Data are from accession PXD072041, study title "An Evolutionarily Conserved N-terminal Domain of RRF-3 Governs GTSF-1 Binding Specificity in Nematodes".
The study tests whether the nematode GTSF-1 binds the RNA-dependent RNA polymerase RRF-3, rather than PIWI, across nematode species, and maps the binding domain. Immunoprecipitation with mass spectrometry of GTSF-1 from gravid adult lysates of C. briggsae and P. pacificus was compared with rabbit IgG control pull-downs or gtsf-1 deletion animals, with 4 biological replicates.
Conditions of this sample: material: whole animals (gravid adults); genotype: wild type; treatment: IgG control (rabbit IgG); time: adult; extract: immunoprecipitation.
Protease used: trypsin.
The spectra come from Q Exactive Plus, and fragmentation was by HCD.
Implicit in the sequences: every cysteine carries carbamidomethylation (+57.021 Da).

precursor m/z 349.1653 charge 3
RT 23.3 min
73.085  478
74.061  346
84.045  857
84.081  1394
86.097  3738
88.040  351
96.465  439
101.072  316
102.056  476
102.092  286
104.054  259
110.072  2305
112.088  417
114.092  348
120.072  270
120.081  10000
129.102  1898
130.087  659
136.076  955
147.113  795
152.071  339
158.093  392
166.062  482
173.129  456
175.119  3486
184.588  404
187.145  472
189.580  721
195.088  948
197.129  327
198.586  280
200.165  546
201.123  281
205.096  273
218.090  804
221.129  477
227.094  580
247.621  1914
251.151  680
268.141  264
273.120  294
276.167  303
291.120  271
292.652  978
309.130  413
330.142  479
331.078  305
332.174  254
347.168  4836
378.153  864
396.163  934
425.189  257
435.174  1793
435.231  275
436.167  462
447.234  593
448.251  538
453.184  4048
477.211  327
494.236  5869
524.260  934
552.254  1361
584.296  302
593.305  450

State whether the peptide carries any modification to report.
No modification to report.

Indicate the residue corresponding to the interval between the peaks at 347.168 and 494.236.
Measured gap 147.068 versus residue mass 147.068: a match to phenylalanine (F).

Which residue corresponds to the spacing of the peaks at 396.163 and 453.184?
A gap of 57.021 fits glycine (G), residue mass 57.021.

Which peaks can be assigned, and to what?
175.119 y1 +R, 347.168 y3 +GD, 494.236 y4 +F, 247.621 y4^2, 593.305 y5 +V, 195.088 b2 +HG, 309.130 b3 +N, 396.163 b4 +S, 198.586 b4^2, 453.184 b5 +G, 227.094 b5^2, 552.254 b6 +V, 158.093 y1-NH3, 273.120 y2-NH3, 330.142 y3-NH3, 477.211 y4-NH3, 291.120 b3-H2O, 378.153 b4-H2O, 189.580 b4-H2O^2, 435.174 b5-H2O, 218.090 b5-H2O^2, 425.189 a5, 524.260 a6, 205.096 internal FG, 88.040 Imm-D, 110.072 Imm-H, 112.088 Imm-R-NH3, 120.081 Imm-F

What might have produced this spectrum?
HGNSGVFGDR (99%)

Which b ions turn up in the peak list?
b2, b3, b4, b5 and b6.